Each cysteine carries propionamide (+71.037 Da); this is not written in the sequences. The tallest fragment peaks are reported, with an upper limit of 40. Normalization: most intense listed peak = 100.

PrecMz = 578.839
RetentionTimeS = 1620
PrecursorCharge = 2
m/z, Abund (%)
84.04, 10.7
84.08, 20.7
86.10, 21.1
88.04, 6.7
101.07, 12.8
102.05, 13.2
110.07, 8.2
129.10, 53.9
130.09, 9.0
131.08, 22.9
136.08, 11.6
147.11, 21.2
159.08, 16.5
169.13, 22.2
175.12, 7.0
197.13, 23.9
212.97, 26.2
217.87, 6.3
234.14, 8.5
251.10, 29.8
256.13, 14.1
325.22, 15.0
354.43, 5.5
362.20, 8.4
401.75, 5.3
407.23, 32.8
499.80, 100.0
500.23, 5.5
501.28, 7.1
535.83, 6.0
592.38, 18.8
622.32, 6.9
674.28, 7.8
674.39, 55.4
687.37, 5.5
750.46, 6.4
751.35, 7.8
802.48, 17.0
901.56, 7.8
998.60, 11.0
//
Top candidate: SAPVKPGIPYK
Confidence in the match: 99%
Modified residues: none
Theoretical neutral mass: 1155.6652 Da
Matched intensity: 72%
Cleavages seen: 6 of 10
Taxon: Bos taurus
Precursor neutral mass: 1155.663 Da
Specificity: one end was not made by the enzyme
Order not shown by the fragments: S1-A2, P6-I8, P9-Y10
Identified fragments: 84.08 imm. K-NH3, 86.10 imm. L/I, 129.10 y1-H2O, 130.09 y1-NH3, 131.08 a2, 136.08 imm. Y, 147.11 y1, 159.08 b2, 169.13 PV-CO internal, 197.13 PV internal, 256.13 b3, 325.22 PVK internal, 401.75 y7++, 407.23 y3, 499.80 y9++, 592.38 PVKPGI internal, 674.39 y6, 802.48 y7, 901.56 y8, 998.60 y9

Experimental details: Taxonomy: Bos taurus. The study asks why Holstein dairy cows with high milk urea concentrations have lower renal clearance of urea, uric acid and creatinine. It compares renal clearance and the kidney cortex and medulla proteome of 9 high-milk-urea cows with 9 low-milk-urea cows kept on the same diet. Recorded for this sample: strain: German Holstein; material: kidney cortex and medulla; medium: total mixed ration, 15% crude protein. The protease here was trypsin. Instrument = Q Exactive HF.